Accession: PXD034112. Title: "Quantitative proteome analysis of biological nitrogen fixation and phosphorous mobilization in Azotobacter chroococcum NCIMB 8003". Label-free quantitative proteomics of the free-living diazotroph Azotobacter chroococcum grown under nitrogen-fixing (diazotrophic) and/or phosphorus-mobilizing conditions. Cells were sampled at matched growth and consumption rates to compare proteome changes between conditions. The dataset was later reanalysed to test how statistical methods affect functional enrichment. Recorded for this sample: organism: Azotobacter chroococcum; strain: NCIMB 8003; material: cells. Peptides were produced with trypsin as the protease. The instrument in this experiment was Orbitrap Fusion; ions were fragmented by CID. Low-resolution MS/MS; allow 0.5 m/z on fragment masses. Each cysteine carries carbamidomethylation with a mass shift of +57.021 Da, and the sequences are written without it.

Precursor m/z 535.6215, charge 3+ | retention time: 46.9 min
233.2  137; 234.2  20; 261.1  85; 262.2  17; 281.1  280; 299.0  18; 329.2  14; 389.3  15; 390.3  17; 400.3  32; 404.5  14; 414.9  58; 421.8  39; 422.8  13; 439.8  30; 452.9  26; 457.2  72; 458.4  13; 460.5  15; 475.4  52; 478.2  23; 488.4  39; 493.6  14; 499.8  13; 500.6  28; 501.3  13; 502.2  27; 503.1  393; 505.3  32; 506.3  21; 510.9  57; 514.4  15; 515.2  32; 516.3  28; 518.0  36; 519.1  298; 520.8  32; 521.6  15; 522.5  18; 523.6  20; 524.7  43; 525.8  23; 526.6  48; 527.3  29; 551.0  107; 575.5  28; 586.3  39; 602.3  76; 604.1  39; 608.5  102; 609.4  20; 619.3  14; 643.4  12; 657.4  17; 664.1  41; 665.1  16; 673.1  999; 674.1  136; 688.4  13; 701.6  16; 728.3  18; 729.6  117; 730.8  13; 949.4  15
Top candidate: FLEDNREVAAAIEK [0.99]
PTMs: none
Chemical formula: C70H113N19O24
Precursor error: +13.7 ppm
Share of listed intensity explained: 42%
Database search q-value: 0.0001
Measured neutral mass: 1603.843 Da
Order not shown by the fragments: N5-E7, A9-K14
Ion assignments: [(673.1, "y12++"), (233.2, "a2"), (729.6, "y13++"), (551.0, "y10++"), (608.5, "y11++"), (261.1, "b2"), (602.3, "y6"), (505.3, "b4"), (502.2, "b8++"), (452.9, "b7++")]